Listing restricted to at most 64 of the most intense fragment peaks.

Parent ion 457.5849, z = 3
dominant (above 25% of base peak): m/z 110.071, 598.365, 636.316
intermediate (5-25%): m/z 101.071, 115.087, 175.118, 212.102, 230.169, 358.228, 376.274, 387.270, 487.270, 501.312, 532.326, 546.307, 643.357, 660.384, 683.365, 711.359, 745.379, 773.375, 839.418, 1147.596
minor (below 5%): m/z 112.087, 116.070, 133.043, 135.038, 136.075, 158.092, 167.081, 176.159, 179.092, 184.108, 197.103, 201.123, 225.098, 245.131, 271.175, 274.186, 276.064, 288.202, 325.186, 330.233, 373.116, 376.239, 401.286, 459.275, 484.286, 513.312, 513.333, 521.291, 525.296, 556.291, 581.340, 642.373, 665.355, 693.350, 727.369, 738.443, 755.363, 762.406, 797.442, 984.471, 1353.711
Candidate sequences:
  (tmt)-EQSHQMLIR (99%)
PTMs: a TMT 6/10/11-plex tag on the N-terminus
Monoisotopic mass: 1369.7339 Da
Source protein: non-specific serine/threonine protein kinase (NEMVEDRAFT_v1g182331, A7RV75)
Organism: Nematostella vectensis
Precursor neutral mass: 1369.733 Da
Interpreted peaks: imm. H at 110.071 | y1 at 175.118 | a4 at 683.365 | y4 at 532.326 | y5 at 660.384 | whole tag at 230.169 | b2 at 487.270 | b5 at 839.418 | b4 at 711.359 | a3 at 546.307 | y5-NH3 at 643.357 | imm. Q at 101.071 | y3 at 401.286 | y1-NH3 at 158.092 | b3-H2O at 556.291 | y2-NH3 at 271.175 | y6 at 797.442 | y2 at 288.202 | imm. R-NH3 at 112.087 | int(ML) at 245.131 | a2 at 459.275 | int(SH) at 225.098 | b4-H2O at 693.350 | int(SH-CO) at 197.103

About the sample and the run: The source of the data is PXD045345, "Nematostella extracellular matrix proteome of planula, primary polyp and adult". The sample under study is from Nematostella vectensis. The sample: material: decellularized mesoglea (extracellular matrix). Proteolysis was carried out with trypsin. Instrument = Q Exactive.